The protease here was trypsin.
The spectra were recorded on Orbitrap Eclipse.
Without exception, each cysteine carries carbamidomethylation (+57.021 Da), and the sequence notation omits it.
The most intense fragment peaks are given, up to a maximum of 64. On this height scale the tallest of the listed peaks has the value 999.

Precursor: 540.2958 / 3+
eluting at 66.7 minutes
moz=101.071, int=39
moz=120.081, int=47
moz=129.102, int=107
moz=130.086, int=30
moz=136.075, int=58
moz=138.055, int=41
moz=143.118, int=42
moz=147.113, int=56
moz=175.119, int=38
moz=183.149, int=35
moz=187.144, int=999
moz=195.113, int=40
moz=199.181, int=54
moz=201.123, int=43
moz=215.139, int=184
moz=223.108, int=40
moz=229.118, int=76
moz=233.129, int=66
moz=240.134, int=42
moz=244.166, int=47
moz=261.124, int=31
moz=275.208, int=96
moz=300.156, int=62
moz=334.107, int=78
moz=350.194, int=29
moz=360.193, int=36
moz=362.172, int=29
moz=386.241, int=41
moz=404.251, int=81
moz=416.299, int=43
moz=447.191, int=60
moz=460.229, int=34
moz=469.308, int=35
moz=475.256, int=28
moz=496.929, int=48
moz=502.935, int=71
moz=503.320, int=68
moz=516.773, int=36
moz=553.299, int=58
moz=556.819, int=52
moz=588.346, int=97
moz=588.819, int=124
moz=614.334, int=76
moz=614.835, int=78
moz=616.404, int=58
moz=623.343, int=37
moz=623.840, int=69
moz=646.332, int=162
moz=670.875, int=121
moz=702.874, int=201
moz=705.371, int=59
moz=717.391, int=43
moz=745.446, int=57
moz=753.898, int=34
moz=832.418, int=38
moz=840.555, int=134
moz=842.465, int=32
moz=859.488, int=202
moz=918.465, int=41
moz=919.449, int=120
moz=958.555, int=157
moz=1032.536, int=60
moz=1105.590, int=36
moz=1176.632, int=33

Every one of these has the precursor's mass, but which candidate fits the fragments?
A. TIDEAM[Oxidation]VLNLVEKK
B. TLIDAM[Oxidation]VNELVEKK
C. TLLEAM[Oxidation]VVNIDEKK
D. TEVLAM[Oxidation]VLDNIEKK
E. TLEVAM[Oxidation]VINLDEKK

B fits best.

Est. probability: 99%
Annotation:
129.10  y1-18
130.09  y1-17
147.11  y1
187.14  a2
201.12  ID-28 internal
215.14  b2
229.12  ID internal
275.21  y2
300.16  IDA internal
334.11  DAM[Oxidation] internal
386.24  y3-18
404.25  y3
447.19  IDAM[Oxidation] internal
503.32  y4
553.30  y9^2
556.82  y10-64^2
588.82  y10^2
614.33  y11-64^2
614.84  y11-64^2 isotope
616.40  y5
646.33  y11^2
670.88  y12-64^2
702.87  y12^2
745.45  y6
842.47  y7-17
859.49  y7
958.56  y8
1105.59  y9
1176.63  y10